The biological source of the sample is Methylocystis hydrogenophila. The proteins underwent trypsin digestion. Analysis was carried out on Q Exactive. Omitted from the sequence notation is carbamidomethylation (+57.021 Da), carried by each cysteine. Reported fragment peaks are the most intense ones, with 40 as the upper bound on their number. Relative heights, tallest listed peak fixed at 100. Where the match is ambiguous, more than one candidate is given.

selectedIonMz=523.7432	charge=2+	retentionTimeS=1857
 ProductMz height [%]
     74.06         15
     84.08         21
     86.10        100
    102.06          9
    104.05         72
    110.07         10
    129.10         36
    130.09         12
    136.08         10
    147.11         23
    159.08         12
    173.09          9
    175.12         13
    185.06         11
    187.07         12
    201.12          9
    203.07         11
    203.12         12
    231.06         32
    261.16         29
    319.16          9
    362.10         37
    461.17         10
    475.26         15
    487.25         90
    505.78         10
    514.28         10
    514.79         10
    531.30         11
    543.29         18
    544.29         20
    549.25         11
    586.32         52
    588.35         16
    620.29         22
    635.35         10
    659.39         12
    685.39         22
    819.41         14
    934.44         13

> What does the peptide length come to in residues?
9 residues.

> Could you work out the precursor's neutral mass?
Neutral mass: 1045.472 Da; formula: (m/z − 1.00728) × 2.

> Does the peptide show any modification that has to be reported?
The answer is no.

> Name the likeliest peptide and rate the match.
DDMVVPENK, probability 99%

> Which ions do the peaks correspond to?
{"y4": 487.25, "M immonium": 104.05, "y5": 586.32, "b3": 362.10, "y1-H2O": 129.10, "b2": 231.06, "y2": 261.16, "y1": 147.11, "y6": 685.39, "K-NH3 immonium": 84.08, "y1-NH3": 130.09, "a2": 203.07, "b4": 461.17, "E immonium": 102.06}

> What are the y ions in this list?
y1, y2, y4, y5 and y6.

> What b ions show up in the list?
b2, b3 and b4.

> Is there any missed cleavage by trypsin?
No, none.

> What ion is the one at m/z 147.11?
What appears at m/z 147.11 is y1, namely the last residue (K), charge 1+.